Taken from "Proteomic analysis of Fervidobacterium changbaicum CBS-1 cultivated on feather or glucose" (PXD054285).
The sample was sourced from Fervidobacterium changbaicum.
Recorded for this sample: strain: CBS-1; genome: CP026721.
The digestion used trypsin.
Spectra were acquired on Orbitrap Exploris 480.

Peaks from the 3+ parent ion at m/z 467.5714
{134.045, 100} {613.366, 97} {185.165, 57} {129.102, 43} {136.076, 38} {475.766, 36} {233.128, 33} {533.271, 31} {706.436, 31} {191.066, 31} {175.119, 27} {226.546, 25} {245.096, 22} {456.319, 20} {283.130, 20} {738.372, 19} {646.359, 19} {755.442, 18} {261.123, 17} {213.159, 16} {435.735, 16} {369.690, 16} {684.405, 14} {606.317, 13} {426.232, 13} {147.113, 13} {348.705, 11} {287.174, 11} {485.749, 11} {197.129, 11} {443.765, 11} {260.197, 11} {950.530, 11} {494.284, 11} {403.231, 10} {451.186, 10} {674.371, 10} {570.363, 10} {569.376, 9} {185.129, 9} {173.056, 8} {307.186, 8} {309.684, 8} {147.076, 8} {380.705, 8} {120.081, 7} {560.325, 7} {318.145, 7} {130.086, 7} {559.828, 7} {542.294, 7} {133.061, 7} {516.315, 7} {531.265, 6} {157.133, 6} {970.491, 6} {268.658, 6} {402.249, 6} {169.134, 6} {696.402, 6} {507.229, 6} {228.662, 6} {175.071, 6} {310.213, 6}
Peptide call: VISIRHPM(ox)PYGD
Match confidence: high, 99%
Modified residues: oxidation on M8
Calculated mass: 1399.6918 Da
Precursor mass error: +0.4 ppm
Share of listed intensity explained: 34%
Cleavages seen: 7 of 11
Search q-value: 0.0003
Protein match: GTPase (CBS1_02390, A0ABX5QQP5)
Location: 154-165
Organism: Fervidobacterium changbaicum
Measured neutral mass: 1399.692 Da
Peptide ends: one end was not made by the enzyme
Order not fixed by the main ion series: V1-I2, S3-R5, P9-Y10
Peak identities: 134.05 -> y1 | 191.07 -> y2 | 451.19 -> y4 | 213.16 -> b2 | 569.38 -> b5 | 706.44 -> b6 | 402.25 -> b7++ | 950.53 -> b8 | 475.77 -> b8++ | 173.06 -> y2-H2O | 185.17 -> a2 | 318.15 -> int(PYG) | 494.28 -> int(SIRH) | 136.08 -> imm(Y)